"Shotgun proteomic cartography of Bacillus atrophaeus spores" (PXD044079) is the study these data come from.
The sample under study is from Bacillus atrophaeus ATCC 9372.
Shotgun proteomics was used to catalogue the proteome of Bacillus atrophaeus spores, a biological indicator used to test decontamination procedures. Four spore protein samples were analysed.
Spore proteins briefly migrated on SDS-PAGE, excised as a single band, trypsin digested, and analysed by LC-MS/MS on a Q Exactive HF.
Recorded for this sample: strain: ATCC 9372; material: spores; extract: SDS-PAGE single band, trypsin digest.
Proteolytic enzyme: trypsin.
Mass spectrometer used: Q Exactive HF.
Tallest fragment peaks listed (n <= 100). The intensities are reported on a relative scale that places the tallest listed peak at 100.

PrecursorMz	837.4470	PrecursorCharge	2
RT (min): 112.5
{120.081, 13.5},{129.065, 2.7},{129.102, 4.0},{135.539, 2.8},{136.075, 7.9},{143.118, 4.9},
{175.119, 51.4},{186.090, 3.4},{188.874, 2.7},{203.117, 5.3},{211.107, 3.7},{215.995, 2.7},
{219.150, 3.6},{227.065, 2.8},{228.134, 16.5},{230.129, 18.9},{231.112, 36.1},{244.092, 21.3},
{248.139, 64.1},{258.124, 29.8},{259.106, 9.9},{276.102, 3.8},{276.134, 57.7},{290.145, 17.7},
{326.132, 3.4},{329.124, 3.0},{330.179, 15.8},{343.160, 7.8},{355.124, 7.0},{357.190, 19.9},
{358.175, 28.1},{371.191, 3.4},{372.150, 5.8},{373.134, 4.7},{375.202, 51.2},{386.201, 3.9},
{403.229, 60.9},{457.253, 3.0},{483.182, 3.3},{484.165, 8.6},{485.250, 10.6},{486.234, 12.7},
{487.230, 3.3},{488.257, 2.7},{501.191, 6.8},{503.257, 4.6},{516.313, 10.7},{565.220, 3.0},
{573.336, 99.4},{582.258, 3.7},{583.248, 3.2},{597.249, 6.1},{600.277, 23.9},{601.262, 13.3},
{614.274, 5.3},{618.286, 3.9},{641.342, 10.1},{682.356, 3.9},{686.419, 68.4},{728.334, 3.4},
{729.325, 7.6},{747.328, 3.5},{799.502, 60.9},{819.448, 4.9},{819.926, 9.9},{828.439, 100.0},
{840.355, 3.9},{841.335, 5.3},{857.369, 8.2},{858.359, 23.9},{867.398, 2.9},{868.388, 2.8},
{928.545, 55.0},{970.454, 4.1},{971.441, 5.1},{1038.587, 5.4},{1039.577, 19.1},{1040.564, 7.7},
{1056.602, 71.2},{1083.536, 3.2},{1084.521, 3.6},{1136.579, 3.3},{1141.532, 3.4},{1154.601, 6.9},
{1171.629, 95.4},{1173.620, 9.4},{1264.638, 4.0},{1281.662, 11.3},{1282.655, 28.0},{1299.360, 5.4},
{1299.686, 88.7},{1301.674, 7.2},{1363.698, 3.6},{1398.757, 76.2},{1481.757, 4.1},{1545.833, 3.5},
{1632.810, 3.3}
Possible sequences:
1) QFVQDQELLGILDR	very high, 99%
Mods: none
Molecular formula: C74H120N20O24
Calculated monoisotopic mass: 1672.8784 Da
Precursor mass error: +0.6 ppm
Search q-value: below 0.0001
Protein: Spore coat protein (BATR1942_02180, A0ABM5LUP9)
Protein positions: 23-36
What each peak is: [(120.081, "immonium F"), (175.119, "y1"), (228.134, "VQ internal"), (244.092, "QD internal"), (248.139, "a2"), (258.124, "b2-H2O"), (259.106, "b2-NH3"), (276.134, "b2"), (290.145, "y2"), (343.160, "VQD internal"), (355.124, "DQE-H2O internal"), (357.190, "b3-H2O"), (358.175, "b3-NH3"), (371.191, "QEL internal"), (372.150, "QDQ internal"), (373.134, "DQE internal"), (375.202, "b3"), (386.201, "y3-NH3"), (403.229, "y3"), (485.250, "b4-H2O"), (486.234, "b4-NH3"), (501.191, "QDQE internal"), (503.257, "b4"), (516.313, "y4"), (573.336, "y5"), (600.277, "b5-H2O"), (601.262, "b5-NH3"), (618.286, "b5"), (641.342, "y11-H2O++"), (686.419, "y6"), (728.334, "b6-H2O"), (729.325, "b6-NH3"), (799.502, "y7"), (828.439, "prec-H2O++"), (858.359, "b7-NH3"), (928.545, "y8"), (970.454, "b8-H2O"), (971.441, "b8-NH3"), (1038.587, "y9-H2O"), (1039.577, "y9-NH3"), (1056.602, "y9"), (1083.536, "b9-H2O"), (1084.521, "b9-NH3"), (1154.601, "y10-NH3"), (1171.629, "y10"), (1282.655, "y11-NH3"), (1299.686, "y11"), (1398.757, "y12"), (1481.757, "b13-H2O"), (1545.833, "y13")]